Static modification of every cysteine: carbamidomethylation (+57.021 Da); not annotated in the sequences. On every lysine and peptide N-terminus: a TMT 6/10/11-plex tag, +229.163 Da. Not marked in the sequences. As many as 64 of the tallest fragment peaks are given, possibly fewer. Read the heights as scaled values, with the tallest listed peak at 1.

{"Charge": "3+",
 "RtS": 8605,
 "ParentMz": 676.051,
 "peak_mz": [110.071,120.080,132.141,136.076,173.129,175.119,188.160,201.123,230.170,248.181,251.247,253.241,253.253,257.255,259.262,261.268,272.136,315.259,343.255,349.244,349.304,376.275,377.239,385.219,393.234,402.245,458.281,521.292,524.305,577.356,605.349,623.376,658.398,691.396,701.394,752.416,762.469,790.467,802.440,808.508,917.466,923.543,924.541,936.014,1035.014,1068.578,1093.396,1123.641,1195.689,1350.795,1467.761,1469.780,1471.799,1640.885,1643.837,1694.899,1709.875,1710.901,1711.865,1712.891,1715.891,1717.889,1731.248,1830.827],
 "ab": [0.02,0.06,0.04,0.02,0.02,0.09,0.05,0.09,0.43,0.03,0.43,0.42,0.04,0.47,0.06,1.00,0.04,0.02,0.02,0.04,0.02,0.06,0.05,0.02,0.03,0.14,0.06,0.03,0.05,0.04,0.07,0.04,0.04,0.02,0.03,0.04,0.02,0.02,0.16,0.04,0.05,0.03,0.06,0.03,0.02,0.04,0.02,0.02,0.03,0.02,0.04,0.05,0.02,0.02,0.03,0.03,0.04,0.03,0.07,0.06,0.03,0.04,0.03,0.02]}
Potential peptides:
1. FFVEKDTALDLNR (0.99)
Molecular formula: C87[13C]8H150N20[15N]2O26 | Explained intensity: 24% | Backbone bonds with an ion: 9 of 12 | Source protein: Poly [ADP-ribose] polymerase (MGAL_10B032600, A0A8B6CYA7) | Location: 1085-1097 | Taxon: Mytilus galloprovincialis | Order taken from the database: A8-D10, L11-N12
Ions assigned: {"120.080": "Imm-F", "175.119": "y1", "230.170": "whole tag", "272.136": "y2-NH3", "349.244": "a1", "377.239": "b1", "385.219": "y3-NH3", "402.245": "y3", "524.305": "b2", "623.376": "b3", "701.394": "y6", "752.416": "b4", "802.440": "y7", "917.466": "y8"}

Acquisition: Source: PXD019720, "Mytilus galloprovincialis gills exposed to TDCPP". Species of origin: Mytilus galloprovincialis. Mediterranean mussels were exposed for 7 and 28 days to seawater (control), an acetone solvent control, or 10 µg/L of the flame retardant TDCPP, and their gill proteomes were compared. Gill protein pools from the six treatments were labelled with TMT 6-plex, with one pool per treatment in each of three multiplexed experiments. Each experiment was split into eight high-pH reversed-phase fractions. Sample conditions: run type: fraction series; material: gills; mixed conditions: control, solvent control (acetone) and TDCPP 10 µg/L at 7 and 28 days; extract: high pH reversed-phase peptide fraction; fraction: fraction 6. Digestion enzyme: trypsin. MS instrument: LTQ Orbitrap Elite.